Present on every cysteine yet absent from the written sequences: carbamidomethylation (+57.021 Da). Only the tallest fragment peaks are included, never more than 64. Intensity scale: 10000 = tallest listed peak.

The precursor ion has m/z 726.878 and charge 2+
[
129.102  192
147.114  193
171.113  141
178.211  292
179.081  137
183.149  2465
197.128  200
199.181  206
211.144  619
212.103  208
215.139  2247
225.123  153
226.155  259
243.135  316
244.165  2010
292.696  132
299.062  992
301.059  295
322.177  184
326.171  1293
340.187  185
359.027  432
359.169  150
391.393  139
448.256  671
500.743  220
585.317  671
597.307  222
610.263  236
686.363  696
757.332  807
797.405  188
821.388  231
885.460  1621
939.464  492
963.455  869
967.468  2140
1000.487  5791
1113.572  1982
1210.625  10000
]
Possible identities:
1) ELPIDAQTHGFPK (0.99)
Molecular formula: C66H101N17O20
Matched intensity: 79%
Protein's organism: Trichoplusia ni
Observed mass: 1451.741 Da
Peptide ends: one end was not made by the enzyme
Residues whose order the peaks leave open: E1-L2, A6-Q7, G10-F11
Fragment ions: 147.114 = y1 +K | 244.165 = y2 +P | 448.256 = y4 +GF | 585.317 = y5 +H | 686.363 = y6 +T | 885.460 = y8 +AQ | 1000.487 = y9 +D | 500.743 = y9²⁺ | 1113.572 = y10 +I | 1210.625 = y11 +P | 243.135 = b2 +EL | 340.187 = b3 +P | 129.102 = y1-H2O | 226.155 = y2-H2O | 597.307 = y11-NH3²⁺ | 225.123 = b2-H2O | 322.177 = b3-H2O | 215.139 = a2 | 183.149 = int. LP-CO | 211.144 = int. LP | 326.171 = int. PID

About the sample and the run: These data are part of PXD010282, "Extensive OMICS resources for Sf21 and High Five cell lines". Species in the dataset: Spodoptera frugiperda and Trichoplusia ni. The protease used was trypsin. Fragment m/z values are singly charged equivalents where a charge could be assigned, and as recorded otherwise.